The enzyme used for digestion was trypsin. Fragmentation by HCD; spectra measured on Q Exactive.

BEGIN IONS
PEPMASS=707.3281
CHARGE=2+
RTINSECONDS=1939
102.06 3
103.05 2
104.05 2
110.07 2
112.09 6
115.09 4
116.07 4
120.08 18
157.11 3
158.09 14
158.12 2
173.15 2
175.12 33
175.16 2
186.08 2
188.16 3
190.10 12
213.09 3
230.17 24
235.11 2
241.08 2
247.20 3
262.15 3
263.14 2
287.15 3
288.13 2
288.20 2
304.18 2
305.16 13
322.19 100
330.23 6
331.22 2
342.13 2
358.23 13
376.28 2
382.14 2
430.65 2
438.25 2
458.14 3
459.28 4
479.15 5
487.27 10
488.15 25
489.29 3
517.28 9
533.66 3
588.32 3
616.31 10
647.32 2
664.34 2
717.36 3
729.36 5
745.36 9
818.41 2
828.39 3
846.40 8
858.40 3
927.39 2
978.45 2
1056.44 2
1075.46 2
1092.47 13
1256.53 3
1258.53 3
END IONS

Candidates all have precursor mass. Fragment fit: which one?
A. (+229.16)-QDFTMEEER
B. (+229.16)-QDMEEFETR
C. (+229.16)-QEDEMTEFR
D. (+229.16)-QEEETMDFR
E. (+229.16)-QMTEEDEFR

Option D, (+229.16)-QEEETMDFR. Matched fragment ions of the b and y series: 3 for A, 3 for B, 7 for C, 10 for D and 5 for E.

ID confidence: 0.99
Annotation: 322.19 -> y2 | 175.12 -> y1 | 230.17 -> intact tag | 120.08 -> immonium F | 158.09 -> y1-NH3 | 358.23 -> b1 | 305.16 -> y2-NH3 | 1092.47 -> b7 | 487.27 -> b2 | 616.31 -> b3 | 745.36 -> b4 | 846.40 -> b5 | 112.09 -> immonium R-NH3 | 330.23 -> a1 | 459.28 -> a2 | 588.32 -> a3 | 102.06 -> immonium E | 717.36 -> a4 | 157.11 -> y1-H2O | 828.39 -> b5-H2O | 104.05 -> immonium M | 1056.44 -> y8 | 304.18 -> y2-H2O | 927.39 -> y7 | 818.41 -> a5